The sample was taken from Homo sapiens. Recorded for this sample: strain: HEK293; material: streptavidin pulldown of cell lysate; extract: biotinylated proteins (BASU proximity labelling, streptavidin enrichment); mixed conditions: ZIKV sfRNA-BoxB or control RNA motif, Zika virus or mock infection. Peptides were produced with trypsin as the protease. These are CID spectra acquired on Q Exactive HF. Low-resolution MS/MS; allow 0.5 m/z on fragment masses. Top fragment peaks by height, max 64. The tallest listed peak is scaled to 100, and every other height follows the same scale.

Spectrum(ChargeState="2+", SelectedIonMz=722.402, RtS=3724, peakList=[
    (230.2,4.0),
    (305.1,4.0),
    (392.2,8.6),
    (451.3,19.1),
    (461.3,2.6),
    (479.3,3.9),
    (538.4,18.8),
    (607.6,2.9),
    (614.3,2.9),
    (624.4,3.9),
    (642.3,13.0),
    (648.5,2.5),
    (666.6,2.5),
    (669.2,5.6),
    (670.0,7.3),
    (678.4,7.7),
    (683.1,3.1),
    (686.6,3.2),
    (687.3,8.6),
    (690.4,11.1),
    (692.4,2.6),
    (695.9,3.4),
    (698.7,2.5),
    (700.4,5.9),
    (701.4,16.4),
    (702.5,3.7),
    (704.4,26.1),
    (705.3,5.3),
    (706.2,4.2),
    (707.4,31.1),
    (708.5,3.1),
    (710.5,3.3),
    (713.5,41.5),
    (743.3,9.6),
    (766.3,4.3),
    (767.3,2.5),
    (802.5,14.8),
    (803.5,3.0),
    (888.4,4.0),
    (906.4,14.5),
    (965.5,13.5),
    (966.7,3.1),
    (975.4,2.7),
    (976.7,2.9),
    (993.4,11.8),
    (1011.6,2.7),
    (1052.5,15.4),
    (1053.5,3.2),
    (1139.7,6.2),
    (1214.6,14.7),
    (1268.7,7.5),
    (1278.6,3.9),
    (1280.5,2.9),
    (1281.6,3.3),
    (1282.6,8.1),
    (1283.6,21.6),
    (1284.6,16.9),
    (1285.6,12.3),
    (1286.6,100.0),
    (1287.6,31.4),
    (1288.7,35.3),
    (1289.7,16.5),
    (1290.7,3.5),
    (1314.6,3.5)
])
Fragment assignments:
| m/z | ion |
|---|---|
| 538.4 | y2 |
| 701.4 | y3 |
| 802.5 | y4 |
| 965.5 | y5 |
| 1052.5 | y6 |
| 392.2 | b1 |
| 479.3 | b2 |
| 642.3 | b3 |
| 743.3 | b4 |
| 906.4 | b5 |
| 993.4 | b6 |
| 461.3 | b2-H2O |
| 624.4 | b3-H2O |
| 888.4 | b5-H2O |
| 975.4 | b6-H2O |
| 614.3 | a3 |
| 451.3 | y1 or a2 |
| 713.5 | precursor-H2O++ |
| 702.5 | y3 isotope |
| 803.5 | y4 isotope |
| 966.7 | y5 isotope |
| 1053.5 | y6 isotope |
Likeliest peptide: [TMTpro]-SSYTYSK[TMTpro]
Match confidence: near certain
PTMs: a TMTpro tag on the N-terminus and a TMTpro tag on K7 | Chemical formula: C53[13C]14H104N10[15N]4O20 | Calculated mass: 1442.7902 Da | Bonds covered: 6 of 6 | Protein match: E3 ubiquitin-protein ligase RBBP6 (RBBP6, Q7Z6E9) | Species: Homo sapiens | Residues whose order the peaks leave open: none